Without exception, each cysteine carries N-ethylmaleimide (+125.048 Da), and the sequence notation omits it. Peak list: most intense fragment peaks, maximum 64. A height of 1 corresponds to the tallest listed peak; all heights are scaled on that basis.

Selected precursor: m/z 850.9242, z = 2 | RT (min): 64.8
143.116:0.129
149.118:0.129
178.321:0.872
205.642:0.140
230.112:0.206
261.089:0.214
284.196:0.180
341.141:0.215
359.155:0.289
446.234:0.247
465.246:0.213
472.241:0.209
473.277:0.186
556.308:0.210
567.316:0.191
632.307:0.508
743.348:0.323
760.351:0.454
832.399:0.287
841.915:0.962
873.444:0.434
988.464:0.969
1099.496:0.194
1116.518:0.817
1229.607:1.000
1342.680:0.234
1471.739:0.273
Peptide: QTEILQDLQADAEAR
Confidence: almost certain, 99%
Not ruled out: none
Modifications: none | Molecular formula: C70H117N21O28 | Theoretical neutral mass: 1699.8377 Da | Error: -2.3 ppm | Share of listed intensity explained: 71% | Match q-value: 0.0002 | Neutral mass: 1699.834 Da | Order not fixed by the main ion series: Q1-T2, A10-D11, A12-R15
Fragment matches: b2 at 230.112 | b3-H2O at 341.141 | b3 at 359.155 | y4 at 446.234 | b4 at 472.241 | b5-H2O at 567.316 | y6 at 632.307 | y7 at 760.351 | parent-H2O^2+ at 841.915 | y8 at 873.444 | y9 at 988.464 | y10-NH3 at 1099.496 | y10 at 1116.518 | y11 at 1229.607 | y12 at 1342.680 | y13 at 1471.739

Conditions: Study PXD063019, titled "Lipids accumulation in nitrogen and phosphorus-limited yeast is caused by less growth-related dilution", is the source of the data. The study covers Yarrowia lipolytica and Rhodotorula toruloides. Sample details: strain: IFO0880; material: cells; method: label-free data-dependent acquisition, Orbitrap Fusion Lumos. Peptides were generated by digestion with trypsin. Fragmented by HCD.